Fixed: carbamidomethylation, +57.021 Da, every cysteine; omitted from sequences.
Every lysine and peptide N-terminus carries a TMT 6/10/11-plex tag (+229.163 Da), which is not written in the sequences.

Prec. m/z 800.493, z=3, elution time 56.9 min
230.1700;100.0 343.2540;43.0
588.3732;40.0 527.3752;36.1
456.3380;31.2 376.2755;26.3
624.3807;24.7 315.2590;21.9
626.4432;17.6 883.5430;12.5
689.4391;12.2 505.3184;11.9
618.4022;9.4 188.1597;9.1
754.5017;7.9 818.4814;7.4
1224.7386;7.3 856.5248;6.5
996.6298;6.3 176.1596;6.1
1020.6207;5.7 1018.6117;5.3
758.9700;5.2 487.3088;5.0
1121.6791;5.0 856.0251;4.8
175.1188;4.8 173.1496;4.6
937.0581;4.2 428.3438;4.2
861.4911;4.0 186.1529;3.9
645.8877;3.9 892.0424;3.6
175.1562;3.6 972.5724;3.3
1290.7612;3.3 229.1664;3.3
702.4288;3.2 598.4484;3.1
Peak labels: 230.1700 = whole tag; 315.2590 = a1; 343.2540 = b1; 376.2755 = y1; 428.3438 = a2; 456.3380 = b2; 487.3088 = y2-18; 505.3184 = y2; 527.3752 = b3; 588.3732 = y6^2; 598.4484 = a4; 618.4022 = y3; 626.4432 = b4; 645.8877 = y7^2; 689.4391 = y4; 702.4288 = y8^2; 754.5017 = b5; 758.9700 = y9^2; 818.4814 = y5; 856.0251 = b11^2; 856.5248 = b11^2 M+1; 883.5430 = b6; 937.0581 = y12^2; 972.5724 = y13^2; 996.6298 = b7; 1224.7386 = b9; 1290.7612 = y7
Rank 1: LLAVQELLDKEALEK
Confidence in the match: firm, 99%
Molecular formula: C101[13C]12H194N21[15N]3O31 | Bonds covered: 14 of 14 | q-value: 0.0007 | From protein: Endonuclease/exonuclease/phosphatase family domain-containing protein 1 (Eepd1, Q3TGW2) | Position in protein: 296-310 | Precursor neutral mass: 2398.457 Da

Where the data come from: Biological source: Mus musculus. Conditions of this sample: strain: C57BL/6 background; material: tibialis anterior muscle; health: mixed: healthy and Duchenne muscular dystrophy models; multiplexed genotypes: wild type, mdx, mdx52 (3 mice each); fraction: IEF fraction 50. The protein sample was treated with trypsin for digestion. The measurements used Q Exactive as the mass spectrometer and HCD for fragmentation.